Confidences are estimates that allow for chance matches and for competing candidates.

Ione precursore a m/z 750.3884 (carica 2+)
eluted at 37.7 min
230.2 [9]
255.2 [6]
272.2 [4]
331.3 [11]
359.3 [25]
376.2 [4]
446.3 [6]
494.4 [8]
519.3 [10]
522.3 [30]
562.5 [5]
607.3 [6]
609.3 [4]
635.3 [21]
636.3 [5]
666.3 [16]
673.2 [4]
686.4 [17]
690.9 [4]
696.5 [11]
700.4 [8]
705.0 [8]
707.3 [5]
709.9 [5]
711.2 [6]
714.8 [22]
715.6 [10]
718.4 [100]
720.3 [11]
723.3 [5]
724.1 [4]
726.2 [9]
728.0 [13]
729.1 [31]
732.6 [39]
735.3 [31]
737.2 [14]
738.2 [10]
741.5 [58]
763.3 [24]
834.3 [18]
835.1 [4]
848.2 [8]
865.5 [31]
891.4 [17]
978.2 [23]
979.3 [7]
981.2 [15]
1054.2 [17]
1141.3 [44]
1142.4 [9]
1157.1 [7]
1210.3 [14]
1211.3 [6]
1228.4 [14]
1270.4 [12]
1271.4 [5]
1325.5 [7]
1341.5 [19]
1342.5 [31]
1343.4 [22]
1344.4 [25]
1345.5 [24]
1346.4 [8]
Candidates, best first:
1) (tmt)-EYIQAGYSSPR 99%
Elemental formula: C64[13C]4H103N16[15N]O21
Calculated mass: 1498.7619 Da
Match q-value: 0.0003
Source protein: 2-oxoglutarate and iron-dependent oxygenase JMJD4 (JMJD4, Q9H9V9)
Species: Homo sapiens
Order not fixed by the main ion series: none
Identified fragments: 272.2 = y2; 446.3 = y4; 609.3 = y5; 666.3 = y6; 737.2 = y7; 865.5 = y8; 978.2 = y9; 1141.3 = y10; 522.3 = b2; 635.3 = b3; 763.3 = b4; 834.3 = b5; 891.4 = b6; 1054.2 = b7; 1228.4 = b9; 1325.5 = b10; 255.2 = y2-NH3; 720.3 = y7-NH3; 848.2 = y8-NH3; 331.3 = a1; 607.3 = a3; 735.3 = a4; 359.3 = b1 or y3; 741.5 = precursor-H2O^2; 636.3 = b3 iso1; 835.1 = b5 iso1; 979.3 = y9 iso1; 1142.4 = y10 iso1

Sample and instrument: This one is from Homo sapiens. Sample details: run type: fraction series; material: hiPSC-derived pancreatic endocrine cells and adult pancreatic islets (mixed in TMT pool); extract: basic pH reversed-phase peptide fraction. Protease for the digest: trypsin. Which instrument and fragmentation? Orbitrap Fusion and CID. The fragment scans are low resolution (about ±0.5 m/z).